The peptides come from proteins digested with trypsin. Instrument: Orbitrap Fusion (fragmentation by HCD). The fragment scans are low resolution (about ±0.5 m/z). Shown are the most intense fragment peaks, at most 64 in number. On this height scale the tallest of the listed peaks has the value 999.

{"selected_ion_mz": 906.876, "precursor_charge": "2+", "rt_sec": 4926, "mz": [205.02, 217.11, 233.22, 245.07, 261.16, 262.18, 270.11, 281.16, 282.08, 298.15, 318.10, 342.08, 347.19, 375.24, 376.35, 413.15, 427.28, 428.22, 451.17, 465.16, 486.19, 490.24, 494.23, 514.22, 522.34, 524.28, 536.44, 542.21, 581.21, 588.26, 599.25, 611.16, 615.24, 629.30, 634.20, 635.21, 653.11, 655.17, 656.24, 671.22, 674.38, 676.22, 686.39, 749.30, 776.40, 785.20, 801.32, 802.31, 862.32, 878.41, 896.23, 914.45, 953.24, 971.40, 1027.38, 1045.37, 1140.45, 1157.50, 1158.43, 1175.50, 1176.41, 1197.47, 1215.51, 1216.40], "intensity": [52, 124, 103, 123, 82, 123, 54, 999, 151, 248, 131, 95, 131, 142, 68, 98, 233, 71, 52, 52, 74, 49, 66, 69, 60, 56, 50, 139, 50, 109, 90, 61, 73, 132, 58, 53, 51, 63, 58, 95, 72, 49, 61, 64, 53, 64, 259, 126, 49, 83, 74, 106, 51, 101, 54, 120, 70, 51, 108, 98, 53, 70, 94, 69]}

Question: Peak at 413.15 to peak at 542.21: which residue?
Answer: The gap is 129.06, which matches glutamate (E), residue mass 129.04.

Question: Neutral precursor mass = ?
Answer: Applying (m/z − 1.00728) × 2 yields 1811.737 Da.

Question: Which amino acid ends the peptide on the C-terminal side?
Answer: Aspartate, written D.

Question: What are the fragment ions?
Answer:
ion	m/z
y2	281.16
b5	542.21
a2	217.11
b2	245.07
b10	1045.37
b11	1158.43
b4	413.15
b3	342.08
b6	671.22
b12	1215.51
b11-H2O	1140.45
b12-H2O	1197.47
a5	514.22
b12 isotope	1216.40
y6	655.17
b5-H2O	524.28
b10-H2O	1027.38
y4	451.17
y5-NH3	581.21

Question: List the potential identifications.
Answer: DEPAEESDGDLGFGLFD (0.99)

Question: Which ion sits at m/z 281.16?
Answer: It is y2 at m/z 281.16: the last 2 residues (FD), charge 1+.

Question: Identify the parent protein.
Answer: Large ribosomal subunit protein P1w (RPP1A, Q8LCW9), residues 96 to 112; number of other genes with the same peptide: 5.

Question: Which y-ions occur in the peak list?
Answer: y2, y4 and y6.

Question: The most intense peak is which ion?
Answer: The m/z 281.16 peak is y2, meaning the last 2 residues (FD), charge 1+.